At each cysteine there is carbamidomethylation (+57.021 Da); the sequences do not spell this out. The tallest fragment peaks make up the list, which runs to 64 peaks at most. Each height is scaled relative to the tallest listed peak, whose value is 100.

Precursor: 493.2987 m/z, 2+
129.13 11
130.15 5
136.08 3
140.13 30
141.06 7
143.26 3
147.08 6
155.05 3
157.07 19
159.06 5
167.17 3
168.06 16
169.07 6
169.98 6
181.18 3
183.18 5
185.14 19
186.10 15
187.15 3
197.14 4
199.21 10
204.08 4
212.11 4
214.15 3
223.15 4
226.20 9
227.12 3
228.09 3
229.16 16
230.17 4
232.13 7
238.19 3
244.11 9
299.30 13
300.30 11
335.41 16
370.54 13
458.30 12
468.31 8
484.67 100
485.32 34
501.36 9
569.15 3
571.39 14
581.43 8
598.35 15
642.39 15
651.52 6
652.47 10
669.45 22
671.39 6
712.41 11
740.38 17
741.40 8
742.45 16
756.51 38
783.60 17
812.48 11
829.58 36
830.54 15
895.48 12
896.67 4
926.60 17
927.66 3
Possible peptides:
1. RSAAVLAAAR: 99%
Modified residues: none | Elemental formula: C41H76N16O12 | Precursor error: -0.0 ppm | Intensity explained: 54% | Backbone bonds with an ion: 7 of 9 | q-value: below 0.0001 | Source protein: Aminotransferase/cysteine desulfurase (MSMEI_6196, I7GAN2) | Species: Mycolicibacterium smegmatis
Peak labels: a1 (129.13); y1-H2O (157.07); b2-H2O (226.20); y2-H2O (228.09); y2-NH3 (229.16); b2 (244.11); b7++ (335.41); b5-NH3 (468.31); precursor-H2O++ (484.67); b5 (485.32); y5 (501.36); b6-NH3 (581.43); b6 (598.35); b7-H2O (651.52); b7-NH3 (652.47); b7 (669.45); y7 (671.39); a8 (712.41); b8 (740.38); b8 M+1 (741.40); y8 (742.45); y9-NH3 (812.48); y9 (829.58); y9 M+1 (830.54)

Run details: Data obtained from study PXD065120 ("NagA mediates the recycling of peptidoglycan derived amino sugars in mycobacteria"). In terms of species, the sample is from Mycolicibacterium smegmatis. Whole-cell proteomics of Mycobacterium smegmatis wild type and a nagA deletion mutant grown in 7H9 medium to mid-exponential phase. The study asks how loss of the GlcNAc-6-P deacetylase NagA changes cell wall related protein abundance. Experimental condition: material: whole cells; medium: Middlebrook 7H9; time: mid-exponential phase (OD600 0.8); genotype: wild type. Protein cleavage by trypsin. Instrument used: Orbitrap Fusion. Low-resolution MS/MS; allow 0.5 m/z on fragment masses.